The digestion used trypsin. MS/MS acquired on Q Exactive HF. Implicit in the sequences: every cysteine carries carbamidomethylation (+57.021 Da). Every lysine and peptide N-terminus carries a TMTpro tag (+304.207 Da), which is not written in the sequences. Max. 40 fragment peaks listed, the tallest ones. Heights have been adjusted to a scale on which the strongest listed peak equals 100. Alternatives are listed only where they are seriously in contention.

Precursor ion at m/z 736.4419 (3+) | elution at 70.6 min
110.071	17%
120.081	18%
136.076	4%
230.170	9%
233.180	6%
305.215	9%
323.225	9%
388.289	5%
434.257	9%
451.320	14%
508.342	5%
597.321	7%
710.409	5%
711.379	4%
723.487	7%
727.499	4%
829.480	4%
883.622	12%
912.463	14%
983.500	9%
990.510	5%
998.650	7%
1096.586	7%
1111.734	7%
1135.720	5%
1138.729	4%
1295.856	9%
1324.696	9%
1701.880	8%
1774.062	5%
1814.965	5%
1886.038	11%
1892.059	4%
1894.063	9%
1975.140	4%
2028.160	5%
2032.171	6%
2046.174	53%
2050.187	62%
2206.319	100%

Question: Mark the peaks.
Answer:
y1 +K 451.320
y2 +K 883.622
y3 +D 998.650
y4 +L 1111.734
y6 +AL 1295.856
y10 1774.062
b1 +E 434.257
b2 +Y 597.321
b3 +L 710.409
b5 +SD 912.463
b6 +A 983.500
b7 +L 1096.586
b9 +LD 1324.696
imm(Y) 136.076
intact tag 305.215

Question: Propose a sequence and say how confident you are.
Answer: EYLSDALLDKK
Chance of being right: 0.99

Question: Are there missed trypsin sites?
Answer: 1; cleavage was missed after K10.

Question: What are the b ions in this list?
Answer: b1, b2, b3, b5, b6, b7 and b9.

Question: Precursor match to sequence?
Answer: Theoretical m/z 736.4416; mass error +0.4 ppm.